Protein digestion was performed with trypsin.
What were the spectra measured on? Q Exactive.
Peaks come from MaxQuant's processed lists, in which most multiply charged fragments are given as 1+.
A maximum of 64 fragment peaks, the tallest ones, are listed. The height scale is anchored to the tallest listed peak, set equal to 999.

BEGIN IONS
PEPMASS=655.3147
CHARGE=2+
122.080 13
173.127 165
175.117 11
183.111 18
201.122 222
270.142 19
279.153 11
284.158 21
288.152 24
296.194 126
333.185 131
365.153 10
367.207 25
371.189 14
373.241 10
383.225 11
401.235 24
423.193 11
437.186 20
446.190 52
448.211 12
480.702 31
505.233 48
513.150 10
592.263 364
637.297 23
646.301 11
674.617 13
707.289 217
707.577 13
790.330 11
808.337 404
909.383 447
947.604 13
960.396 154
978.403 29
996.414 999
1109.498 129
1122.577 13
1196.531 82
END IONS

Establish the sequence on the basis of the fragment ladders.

The precursor at m/z 655.3147 with charge 2+ has a neutral mass of 1308.615 Da.

For the y series, read from the C-terminus and start from water plus a proton (19.018):
y1 175.117: +156.099 = R
y3 333.185: +158.068 = tentatively A + S, or G + T, order unknown
y4 448.211: +115.026 = D
y5 505.233: +57.022 = G
y6 592.263: +87.030 = S
y7 707.289: +115.026 = D
y8 808.337: +101.048 = T
y9 909.383: +101.046 = T
y10 996.414: +87.031 = S
y11 1109.498: +113.084 = L/I
y12 1196.531: +87.033 = S
Remaining mass between the last y ion and MH+: 113.09 = L/I

b ions, from the N-terminus, starting at a proton (1.007):
b2 201.122: +200.115 = tentatively L/I + S, or T + V, order unknown
b4 401.235: +200.113 = tentatively L/I + S, or T + V, order unknown

From these steps alone: LSLSTTDSGD[gap 158.068]R. L stands for leucine or isoleucine, which have the same mass.

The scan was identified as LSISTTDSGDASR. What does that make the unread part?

158.068 Da is AS, whose residues add up to 158.069.
Its calculated mass is 1308.616 Da, and the precursor gives 1308.615.

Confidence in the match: very high, 99%
Identified fragments: y1 at 175.117; y3 at 333.185; y4 at 448.211; y5 at 505.233; y6 at 592.263; y7 at 707.289; y8 at 808.337; y9 at 909.383; y10 at 996.414; y11 at 1109.498; y12 at 1196.531; b2 at 201.122; b4 at 401.235; y8-H2O at 790.330; y9-H2O++ at 446.190; y10-H2O at 978.403; b2-H2O at 183.111; b3-H2O at 296.194; b4-H2O at 383.225; a2 at 173.127; a4 at 373.241; precursor-H2O++ at 646.301; SIS-H2O internal at 270.142; SIS internal at 288.152